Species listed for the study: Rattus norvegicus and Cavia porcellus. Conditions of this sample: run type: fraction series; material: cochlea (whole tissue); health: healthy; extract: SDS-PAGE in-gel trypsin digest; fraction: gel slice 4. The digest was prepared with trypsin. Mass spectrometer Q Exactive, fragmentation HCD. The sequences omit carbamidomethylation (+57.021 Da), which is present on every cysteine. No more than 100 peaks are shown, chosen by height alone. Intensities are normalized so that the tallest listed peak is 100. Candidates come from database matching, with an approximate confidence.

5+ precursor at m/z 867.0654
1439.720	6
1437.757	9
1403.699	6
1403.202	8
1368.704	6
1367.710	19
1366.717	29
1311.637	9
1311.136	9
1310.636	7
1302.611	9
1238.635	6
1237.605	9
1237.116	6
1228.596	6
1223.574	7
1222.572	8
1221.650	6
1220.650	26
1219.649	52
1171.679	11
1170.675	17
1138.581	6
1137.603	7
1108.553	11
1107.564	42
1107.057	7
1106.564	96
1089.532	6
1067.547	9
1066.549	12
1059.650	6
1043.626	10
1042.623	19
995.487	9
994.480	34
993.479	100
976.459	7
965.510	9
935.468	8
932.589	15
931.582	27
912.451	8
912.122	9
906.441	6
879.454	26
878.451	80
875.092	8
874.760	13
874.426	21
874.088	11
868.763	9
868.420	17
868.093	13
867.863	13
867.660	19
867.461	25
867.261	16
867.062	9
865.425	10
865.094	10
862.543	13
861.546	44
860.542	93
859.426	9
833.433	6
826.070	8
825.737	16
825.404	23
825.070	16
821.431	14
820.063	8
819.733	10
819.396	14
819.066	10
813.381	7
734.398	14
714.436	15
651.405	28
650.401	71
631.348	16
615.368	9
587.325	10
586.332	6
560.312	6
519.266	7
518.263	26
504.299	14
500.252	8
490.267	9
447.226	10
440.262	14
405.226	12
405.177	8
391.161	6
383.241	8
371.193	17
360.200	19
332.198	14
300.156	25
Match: EKDLNTFSATDLKDLSSHQVNEFLAQVLQQAPLPLGHVK (0.90)
Modified residues: none | Calculated mass: 4330.2597 Da | Error: +7.1 ppm | Share of listed intensity explained: 52% | Cleavages seen: 10 of 38 | Source protein: Leukotriene A(4) hydrolase (LTA4H, H0VMU9) | Location: 481-519 | Organism: Cavia porcellus | Stretches of unproven order: E1-D11, L12-E22, L24-A25, Q26-Q29, P32-L33, P34-L35, H37-K39
Assignments: y3 383.24 | y4 440.26 | y6 650.40 | y8 860.54 | y9 931.58 | y10 1059.65 | b11 1222.57 | b22 2+ 1237.12 | b22 3+ 825.07 | b23 2+ 1310.64 | b23 3+ 874.09 | b25 3+ 935.47 | y10-NH3 1042.62 | y11-NH3 1170.68 | b10-H2O 1089.53 | b18-NH3 2+ 993.48 | b20-H2O 2+ 1106.56 | precursor 5+ 867.06 | int. FLA 332.20 | int. NEF 391.16 | int. PLGH 405.23 | int. PLGHV 504.30 | int. PLPLGH 615.37 | y6 M+1 651.41 | b22 3+ M+1 825.40 | b22 3+ M+2 825.74 | b22 3+ M+3 826.07 | y8 M+1 861.55 | y8 M+2 862.54 | precursor 5+ M+1 867.26 | precursor 5+ M+2 867.46 | precursor 5+ M+3 867.66 | b23 3+ M+1 874.43 | b23 3+ M+2 874.76 | b23 3+ M+3 875.09 | y9 M+1 932.59 | y10-NH3 M+1 1043.63 | b20-H2O 2+ M+1 1107.06 | y11-NH3 M+1 1171.68 | b11 M+1 1223.57 | b23 2+ M+1 1311.14 | b23 2+ M+2 1311.64